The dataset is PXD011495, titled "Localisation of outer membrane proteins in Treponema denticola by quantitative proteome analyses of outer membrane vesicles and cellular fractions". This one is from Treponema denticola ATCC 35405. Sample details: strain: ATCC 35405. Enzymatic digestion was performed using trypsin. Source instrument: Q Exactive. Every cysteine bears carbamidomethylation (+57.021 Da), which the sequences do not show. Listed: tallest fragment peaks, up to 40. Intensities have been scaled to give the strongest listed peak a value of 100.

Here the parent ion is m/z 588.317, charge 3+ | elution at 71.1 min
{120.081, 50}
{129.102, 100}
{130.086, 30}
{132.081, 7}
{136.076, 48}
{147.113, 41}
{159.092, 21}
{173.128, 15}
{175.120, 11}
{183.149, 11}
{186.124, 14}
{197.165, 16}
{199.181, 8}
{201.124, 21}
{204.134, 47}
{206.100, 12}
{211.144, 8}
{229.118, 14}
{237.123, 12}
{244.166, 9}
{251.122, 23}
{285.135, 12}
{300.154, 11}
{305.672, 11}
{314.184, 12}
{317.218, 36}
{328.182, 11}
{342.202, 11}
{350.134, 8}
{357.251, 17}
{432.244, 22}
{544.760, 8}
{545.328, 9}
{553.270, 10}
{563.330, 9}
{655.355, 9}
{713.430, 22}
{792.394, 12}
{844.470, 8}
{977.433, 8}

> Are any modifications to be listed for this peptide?
Negative.

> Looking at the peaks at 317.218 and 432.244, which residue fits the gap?
The spacing of 115.026 matches aspartate (D), whose residue mass is 115.027.

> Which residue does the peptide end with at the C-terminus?
Lysine, i.e. K.

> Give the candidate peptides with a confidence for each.
KIEFHTYADIIDLGK 0.99

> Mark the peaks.
imm(F)	120.081
y1-H2O	129.102
y1-NH3	130.086
imm(Y)	136.076
y1	147.113
y2-H2O	186.124
DI-CO internal	201.124
y2	204.134
DI internal	229.118
FH internal	285.135
ADI internal	300.154
y3	317.218
b5^2	328.182
DII internal	342.202
YAD internal	350.134
y4	432.244
b9-NH3^2	544.760
y5	545.328
b9^2	553.270
b5	655.355
y8	844.470

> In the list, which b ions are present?
b5 and b9.

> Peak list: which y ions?
y1, y2, y3, y4, y5 and y8.